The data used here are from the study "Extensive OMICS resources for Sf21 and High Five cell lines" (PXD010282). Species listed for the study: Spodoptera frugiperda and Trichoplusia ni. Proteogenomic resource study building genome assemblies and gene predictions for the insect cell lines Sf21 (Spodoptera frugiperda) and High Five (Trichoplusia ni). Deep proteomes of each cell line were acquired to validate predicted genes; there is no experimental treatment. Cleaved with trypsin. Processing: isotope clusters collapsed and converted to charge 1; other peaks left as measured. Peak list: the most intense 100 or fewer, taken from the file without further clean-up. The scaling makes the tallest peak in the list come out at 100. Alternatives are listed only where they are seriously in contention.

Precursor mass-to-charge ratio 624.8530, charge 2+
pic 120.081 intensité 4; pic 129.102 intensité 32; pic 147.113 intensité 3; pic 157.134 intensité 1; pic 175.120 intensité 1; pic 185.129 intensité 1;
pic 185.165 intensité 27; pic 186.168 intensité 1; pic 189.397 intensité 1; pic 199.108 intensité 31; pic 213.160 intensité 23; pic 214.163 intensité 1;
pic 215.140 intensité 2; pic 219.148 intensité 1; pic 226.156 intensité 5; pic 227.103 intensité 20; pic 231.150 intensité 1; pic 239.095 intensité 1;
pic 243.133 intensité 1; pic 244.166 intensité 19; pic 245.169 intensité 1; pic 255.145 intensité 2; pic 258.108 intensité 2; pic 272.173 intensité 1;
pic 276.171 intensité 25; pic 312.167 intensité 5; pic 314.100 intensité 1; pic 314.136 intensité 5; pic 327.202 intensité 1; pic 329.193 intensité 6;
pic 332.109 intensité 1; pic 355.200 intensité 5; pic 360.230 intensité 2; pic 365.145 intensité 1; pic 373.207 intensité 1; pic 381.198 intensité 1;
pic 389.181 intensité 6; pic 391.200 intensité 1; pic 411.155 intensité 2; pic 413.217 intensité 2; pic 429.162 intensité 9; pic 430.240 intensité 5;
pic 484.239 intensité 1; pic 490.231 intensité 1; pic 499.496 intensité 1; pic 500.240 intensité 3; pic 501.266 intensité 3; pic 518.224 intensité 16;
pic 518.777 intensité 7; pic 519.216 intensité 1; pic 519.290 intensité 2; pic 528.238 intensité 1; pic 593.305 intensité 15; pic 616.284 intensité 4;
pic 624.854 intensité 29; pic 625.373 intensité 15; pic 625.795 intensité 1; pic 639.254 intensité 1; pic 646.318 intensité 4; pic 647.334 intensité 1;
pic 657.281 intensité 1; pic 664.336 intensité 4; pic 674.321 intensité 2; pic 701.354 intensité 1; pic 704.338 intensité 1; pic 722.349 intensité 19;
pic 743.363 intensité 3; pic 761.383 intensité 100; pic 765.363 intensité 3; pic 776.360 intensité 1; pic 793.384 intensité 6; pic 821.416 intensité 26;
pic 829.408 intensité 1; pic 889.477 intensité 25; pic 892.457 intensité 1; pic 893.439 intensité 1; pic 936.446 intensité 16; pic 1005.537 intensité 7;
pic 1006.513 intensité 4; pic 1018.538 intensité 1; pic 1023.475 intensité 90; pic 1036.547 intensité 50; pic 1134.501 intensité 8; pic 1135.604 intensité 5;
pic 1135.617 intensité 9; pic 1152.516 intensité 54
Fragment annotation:
147.113,y1
244.166,y2
373.207,y3
501.266,y4
664.336,y5
761.383,y6
381.198,y6 2+
889.477,y7
1036.547,y8
518.777,y8 2+
1135.617,y9
213.160,b2
360.230,b3
1005.537,b8
129.102,y1-H2O
226.156,y2-H2O
355.200,y3-H2O
484.239,y4-NH3
646.318,y5-H2O
1018.538,y8-H2O
430.240,b7-NH3 2+
185.165,a2
624.854,precursor 2+
199.108,internal-EP-CO
227.103,internal-EP
258.108,internal-QE
276.171,internal-FK
389.181,internal-PYQ
518.224,internal-PYQE
120.081,immonium F
186.168,a2 isotope
214.163,b2 isotope
245.169,y2 isotope
Top candidate: IVFKPYQEPK
Confidence: secure, 99%
Elemental formula: C61H93N13O15 | Theoretical neutral mass: 1247.6914 Da | Source protein: Succinate dehydrogenase cytochrome b560 subunit, mitochondrial-like (LOC113505240, A0A7E5WS77) | Location: 40-49 | Organism: Trichoplusia ni | Neutral mass: 1247.691 Da